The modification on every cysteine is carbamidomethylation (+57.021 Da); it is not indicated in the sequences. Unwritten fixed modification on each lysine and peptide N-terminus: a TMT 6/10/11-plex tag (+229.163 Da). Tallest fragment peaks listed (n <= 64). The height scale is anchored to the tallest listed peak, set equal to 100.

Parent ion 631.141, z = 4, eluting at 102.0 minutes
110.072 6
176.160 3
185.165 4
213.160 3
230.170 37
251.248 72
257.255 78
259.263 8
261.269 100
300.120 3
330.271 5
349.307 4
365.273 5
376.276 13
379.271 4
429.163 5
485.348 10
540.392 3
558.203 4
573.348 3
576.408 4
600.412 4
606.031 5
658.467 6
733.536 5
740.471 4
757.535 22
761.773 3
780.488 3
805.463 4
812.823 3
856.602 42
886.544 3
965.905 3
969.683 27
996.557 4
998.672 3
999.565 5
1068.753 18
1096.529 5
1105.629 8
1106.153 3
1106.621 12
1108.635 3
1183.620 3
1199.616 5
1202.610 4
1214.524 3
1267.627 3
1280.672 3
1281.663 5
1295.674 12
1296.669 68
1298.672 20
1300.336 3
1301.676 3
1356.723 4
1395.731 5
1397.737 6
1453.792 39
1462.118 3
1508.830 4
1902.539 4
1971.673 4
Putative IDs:
1. KAVVIVPSDEEYKK (prob. 99%)
Share of listed intensity explained: 30%; Backbone bonds with an ion: 7 of 13; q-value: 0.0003; Source protein: Heterogeneous nuclear ribonucleoprotein U-like protein 1 (MGAL_10B089237, A0A8B6GMB0); Location: 528-541; Taxon: Mytilus galloprovincialis; Observed mass: 2520.535 Da
Fragment annotation:
376.28  y1
733.54  y2
1453.79  y8
658.47  b2
757.54  b3
379.27  b3^2
856.60  b4
969.68  b5
485.35  b5^2
1068.75  b6
300.12  int. PSD
429.16  int. PSDE
558.20  int. PSDEE
230.17  intact tag

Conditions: Sample species: Mytilus galloprovincialis. Sample details: run type: fraction series; material: gills; mixed conditions: control, solvent control (acetone) and TDCPP 10 µg/L at 7 and 28 days; extract: high pH reversed-phase peptide fraction; fraction: fraction 6. Cleaved with trypsin. Acquisition was done on LTQ Orbitrap Elite.